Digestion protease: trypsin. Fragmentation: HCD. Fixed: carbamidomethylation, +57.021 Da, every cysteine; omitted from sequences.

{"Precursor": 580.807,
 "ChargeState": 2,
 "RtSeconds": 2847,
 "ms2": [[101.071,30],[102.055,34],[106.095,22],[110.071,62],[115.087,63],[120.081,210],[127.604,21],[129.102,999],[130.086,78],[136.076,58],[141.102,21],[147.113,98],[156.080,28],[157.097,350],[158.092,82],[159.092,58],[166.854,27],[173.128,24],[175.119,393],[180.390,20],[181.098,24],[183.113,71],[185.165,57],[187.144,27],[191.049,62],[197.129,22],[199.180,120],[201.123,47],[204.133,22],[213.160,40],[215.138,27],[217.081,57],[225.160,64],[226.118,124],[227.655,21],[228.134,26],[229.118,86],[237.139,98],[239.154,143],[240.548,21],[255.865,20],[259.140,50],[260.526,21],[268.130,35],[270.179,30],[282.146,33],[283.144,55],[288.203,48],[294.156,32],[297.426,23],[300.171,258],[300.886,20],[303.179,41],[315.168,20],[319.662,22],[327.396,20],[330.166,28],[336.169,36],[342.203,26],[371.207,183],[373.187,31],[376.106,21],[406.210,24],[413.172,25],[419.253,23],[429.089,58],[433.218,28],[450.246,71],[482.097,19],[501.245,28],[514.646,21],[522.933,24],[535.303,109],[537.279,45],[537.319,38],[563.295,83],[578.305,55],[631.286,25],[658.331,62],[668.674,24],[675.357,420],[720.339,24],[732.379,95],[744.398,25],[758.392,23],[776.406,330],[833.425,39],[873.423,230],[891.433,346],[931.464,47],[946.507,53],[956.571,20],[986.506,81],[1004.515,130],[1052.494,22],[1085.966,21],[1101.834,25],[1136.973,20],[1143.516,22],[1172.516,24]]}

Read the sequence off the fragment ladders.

Precursor: m/z 580.807; charge: 2+; neutral mass: 1159.599 Da.

y ions, from the C-terminus, starting at water plus a proton (19.018):
y1 175.119: +156.101 = R
y2 303.179: +128.060 = Q
y3 450.246: +147.067 = F
y4 578.305: +128.059 = Q
y5 675.357: +97.052 = P
y6 776.406: +101.049 = T
y7 891.433: +115.027 = D
y8 1004.515: +113.082 = L/I
Difference between MH+ and the last y ion: 156.09 = a gap consistent with R, or G + V

b series read N-terminus first; origin at a proton (1.007):
b ion 157.097: +156.090 = a gap consistent with R, or G + V
b ion 270.179: +113.082 = L/I

The steps fix [gap 156.090]LDTPQFQR, where a mass stands for residues that they leave open. Any L could be I.

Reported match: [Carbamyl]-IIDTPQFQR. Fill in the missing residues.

The gap of 156.090 is [Carbamyl]-I, calculated 156.090.
Calculated mass 1159.599 Da; observed 1159.599 Da.

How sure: near certain
Identified fragments: imm Q at 101.071, imm F at 120.081, a1 at 129.102, b1 at 157.097, y1-NH3 at 158.092, y1 at 175.119, int ID-CO at 201.123, int DT at 217.081, int PQ at 226.118, int ID at 229.118, b2 at 270.179, y2 at 303.179, int IDT at 330.166, int PQF at 373.187, y3-NH3 at 433.218, y3 at 450.246, int PQFQ at 501.245, y4 at 578.305, y5-NH3 at 658.331, y5 at 675.357, y6-H2O at 758.392, y6 at 776.406, y7-H2O at 873.423, y7 at 891.433, y8 at 1004.515